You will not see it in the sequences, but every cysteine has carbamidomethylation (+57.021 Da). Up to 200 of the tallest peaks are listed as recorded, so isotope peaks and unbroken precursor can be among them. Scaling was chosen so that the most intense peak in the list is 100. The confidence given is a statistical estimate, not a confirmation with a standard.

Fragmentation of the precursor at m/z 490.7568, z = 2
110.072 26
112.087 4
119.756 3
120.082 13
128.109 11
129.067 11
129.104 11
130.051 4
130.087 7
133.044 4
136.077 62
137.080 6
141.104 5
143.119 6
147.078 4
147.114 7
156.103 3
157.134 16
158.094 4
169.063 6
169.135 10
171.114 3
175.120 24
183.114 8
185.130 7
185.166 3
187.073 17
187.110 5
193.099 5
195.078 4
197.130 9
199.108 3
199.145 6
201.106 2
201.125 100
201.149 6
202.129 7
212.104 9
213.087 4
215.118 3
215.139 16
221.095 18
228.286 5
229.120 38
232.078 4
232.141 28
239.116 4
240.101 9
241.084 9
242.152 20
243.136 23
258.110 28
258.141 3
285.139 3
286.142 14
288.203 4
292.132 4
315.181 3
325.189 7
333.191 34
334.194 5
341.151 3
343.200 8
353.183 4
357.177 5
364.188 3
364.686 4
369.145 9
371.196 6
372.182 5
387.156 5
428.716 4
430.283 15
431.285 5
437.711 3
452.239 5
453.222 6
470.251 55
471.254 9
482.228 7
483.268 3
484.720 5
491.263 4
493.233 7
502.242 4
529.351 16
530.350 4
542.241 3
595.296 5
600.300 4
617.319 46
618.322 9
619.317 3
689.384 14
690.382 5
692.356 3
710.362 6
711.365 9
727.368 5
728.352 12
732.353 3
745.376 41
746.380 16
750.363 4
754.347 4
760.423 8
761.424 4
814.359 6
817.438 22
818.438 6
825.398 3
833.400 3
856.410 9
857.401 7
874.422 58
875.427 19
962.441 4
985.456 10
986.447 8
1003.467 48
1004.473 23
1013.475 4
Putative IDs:
  YGACVAALR, probability 0.99
Mods: only the fixed ones
Formula: C42H69N13O12S
Calculated monoisotopic mass: 979.4909 Da
Precursor error: +8.3 ppm
Explained intensity: 17%
Backbone bonds with an ion: 7 of 8
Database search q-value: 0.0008
Neutral mass: 979.499 Da
Order not fixed by the main ion series: none
Matched peaks: {"136.077": "immonium Y", "175.120": "y1", "817.438": "y8", "221.095": "b2", "529.351": "y5", "430.283": "y4", "689.384": "y6", "760.423": "y7", "137.080": "immonium Y isotope", "818.438": "y8 isotope", "431.285": "y4 isotope", "193.099": "a2", "690.382": "y6 isotope", "133.044": "immonium C(cam)", "530.350": "y5 isotope", "158.094": "y1-NH3", "761.424": "y7 isotope", "112.087": "immonium R-NH3", "288.203": "y2", "292.132": "b3"}
Another precursor seems to contribute: VEGALEEQFHTGR [z=3] - b2 229.120, y2 232.141, b3 286.142, y3 333.191, y4 470.251, y5 617.319, b7 728.352, b8 856.410, y7 874.422, y8 1003.467

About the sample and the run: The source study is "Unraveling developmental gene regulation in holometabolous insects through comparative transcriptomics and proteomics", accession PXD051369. Sampled organism(s): Bombyx mori. Recorded for this sample: material: whole animal; time: egg, freshly laid (white); stage: egg. The sample was digested using trypsin. How were the spectra acquired? On Orbitrap Exploris 480, using HCD.